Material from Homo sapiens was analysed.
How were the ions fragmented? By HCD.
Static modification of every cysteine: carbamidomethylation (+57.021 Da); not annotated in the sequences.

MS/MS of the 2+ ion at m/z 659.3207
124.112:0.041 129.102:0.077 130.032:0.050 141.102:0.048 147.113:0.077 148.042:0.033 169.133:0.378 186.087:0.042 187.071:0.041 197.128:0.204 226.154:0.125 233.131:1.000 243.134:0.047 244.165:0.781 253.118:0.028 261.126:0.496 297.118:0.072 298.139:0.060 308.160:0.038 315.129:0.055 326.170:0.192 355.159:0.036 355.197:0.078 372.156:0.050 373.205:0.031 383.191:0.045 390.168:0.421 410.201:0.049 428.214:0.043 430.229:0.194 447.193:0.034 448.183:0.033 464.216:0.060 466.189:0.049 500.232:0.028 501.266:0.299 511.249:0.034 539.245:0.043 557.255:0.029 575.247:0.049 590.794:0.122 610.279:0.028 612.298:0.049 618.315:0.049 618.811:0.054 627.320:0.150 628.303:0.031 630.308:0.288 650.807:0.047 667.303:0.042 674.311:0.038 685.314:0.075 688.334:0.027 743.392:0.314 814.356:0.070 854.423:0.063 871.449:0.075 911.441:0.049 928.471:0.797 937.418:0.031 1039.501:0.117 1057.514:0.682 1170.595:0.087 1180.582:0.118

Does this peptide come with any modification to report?
Yes. The peptide carries the following: oxidation on M1.

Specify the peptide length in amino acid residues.
It contains 12 residues.

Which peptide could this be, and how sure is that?
1. M[Oxidation]LEGQLEAGEPK (confidence 99%)

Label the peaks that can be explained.
y1 +K (147.113), y2 +P (244.165), y3 +E (373.205), y4 +G (430.229), y5 +A (501.266), y6 +E (630.308), y7 +L (743.392), y8 +Q (871.449), y9 +G (928.471), y10 +E (1057.514), y11 +L (1170.595), b2 +M[Oxidation]L (261.126), b3 +E (390.168), b4 +G (447.193), b5 +Q (575.247), b6 +L (688.334), y1-H2O (129.102), y2-H2O (226.154), y3-H2O (355.197), y6-H2O (612.298), y8-NH3 (854.423), y9-NH3 (911.441), y10-H2O (1039.501), b2-CH4SO (197.128), b3-CH4SO (326.170), b3-H2O (372.156), b4-CH4SO (383.191), b5-CH4SO (511.249), a2 (233.131), p-CH4SO 2+ (627.320), p-NH3 2+ (650.807), int GQ (186.087), int EG (187.071), int LE (243.134), int EGQ-H2O (297.118), int EGQ (315.129), int AGEP (355.159), int LEGQ (428.214)

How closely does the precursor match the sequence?
The m/z should be 659.3214 in theory, so the error is -1.0 ppm.

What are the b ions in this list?
b2, b3, b4, b5 and b6.